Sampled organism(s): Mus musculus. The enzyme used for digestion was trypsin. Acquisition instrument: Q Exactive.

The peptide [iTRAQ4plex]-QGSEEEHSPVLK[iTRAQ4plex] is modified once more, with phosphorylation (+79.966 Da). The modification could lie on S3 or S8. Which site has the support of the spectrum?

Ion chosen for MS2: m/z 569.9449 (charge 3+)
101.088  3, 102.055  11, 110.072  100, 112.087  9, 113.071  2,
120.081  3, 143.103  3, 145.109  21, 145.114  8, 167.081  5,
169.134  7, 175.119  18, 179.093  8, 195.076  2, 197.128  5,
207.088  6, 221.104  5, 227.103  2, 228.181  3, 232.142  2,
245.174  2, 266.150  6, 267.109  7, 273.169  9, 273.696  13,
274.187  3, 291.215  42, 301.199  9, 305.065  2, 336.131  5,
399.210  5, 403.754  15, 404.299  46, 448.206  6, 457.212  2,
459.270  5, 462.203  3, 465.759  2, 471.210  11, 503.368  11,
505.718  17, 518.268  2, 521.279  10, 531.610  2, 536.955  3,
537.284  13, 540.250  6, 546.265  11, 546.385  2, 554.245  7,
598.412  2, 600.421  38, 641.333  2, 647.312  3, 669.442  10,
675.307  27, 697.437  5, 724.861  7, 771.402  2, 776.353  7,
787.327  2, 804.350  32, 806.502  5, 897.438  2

The site turns out to be S8: [iTRAQ4plex]-QGSEEEHS[Phospho]PVLK[iTRAQ4plex]. The ions b4 at 546.265, b5 at 675.307 and b6 at 804.350 fit S8 and not S3.

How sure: 0.99
Fragment ions: 291.215 y1 +K[iTRAQ4plex], 404.299 y2 +L, 503.368 y3 +V, 600.421 y4 +P, 273.169 b1 +[iTRAQ4plex]-Q, 546.265 b4 +GSE, 675.307 b5 +E, 804.350 b6 +E, 471.210 b7++ +H, 274.187 y1-NH3, 669.442 y5-H3PO4, 806.502 y6-H3PO4, 403.754 y6-H3PO4++, 399.210 b3-H2O, 787.327 b6-NH3, 462.203 b7-H2O++, 505.718 b8-H3PO4++, 554.245 b9-H3PO4++, 245.174 a1, 518.268 a4, 647.312 a5, 776.353 a6, 537.284 parent-H3PO4+++, 169.134 internal PV-CO, 197.128 internal PV, 267.109 internal EH, 305.065 internal HS[Phospho], 102.055 imm. E, 110.072 imm. H, 145.109 intact tag